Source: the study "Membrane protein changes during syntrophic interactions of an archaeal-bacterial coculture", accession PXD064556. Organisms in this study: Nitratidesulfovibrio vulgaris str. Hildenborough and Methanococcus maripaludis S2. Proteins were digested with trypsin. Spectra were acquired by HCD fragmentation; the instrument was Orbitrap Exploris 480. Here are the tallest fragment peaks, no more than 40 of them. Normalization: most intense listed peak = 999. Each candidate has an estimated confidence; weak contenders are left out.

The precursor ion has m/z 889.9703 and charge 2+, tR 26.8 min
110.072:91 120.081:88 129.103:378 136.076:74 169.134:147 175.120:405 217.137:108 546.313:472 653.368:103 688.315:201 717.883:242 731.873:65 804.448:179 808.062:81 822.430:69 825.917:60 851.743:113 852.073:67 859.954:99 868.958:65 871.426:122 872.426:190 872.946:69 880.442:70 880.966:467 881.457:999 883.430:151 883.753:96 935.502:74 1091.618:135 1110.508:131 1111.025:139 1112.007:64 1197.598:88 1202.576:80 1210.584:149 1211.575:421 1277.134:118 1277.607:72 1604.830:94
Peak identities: 175.120 y1+ +R, 822.430 y7+, 1091.618 y9+ +RL, 546.313 y9++, 653.368 y11++ +VD, 717.883 y12++ +E, 825.917 y14++ +SE, 688.315 b6+, 731.873 b12++, 1604.830 b14+ +AA, 880.966 precursor-H2O++, 881.457 precursor-NH3++, 120.081 imm. F
Candidate: KSEEVDRLMFLNAAR [0.99]
Chemical formula: C76H127N23O24S
Calculated monoisotopic mass: 1777.9145 Da
Bonds covered: 7 of 14
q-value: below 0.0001
Protein's organism: Nitratidesulfovibrio vulgaris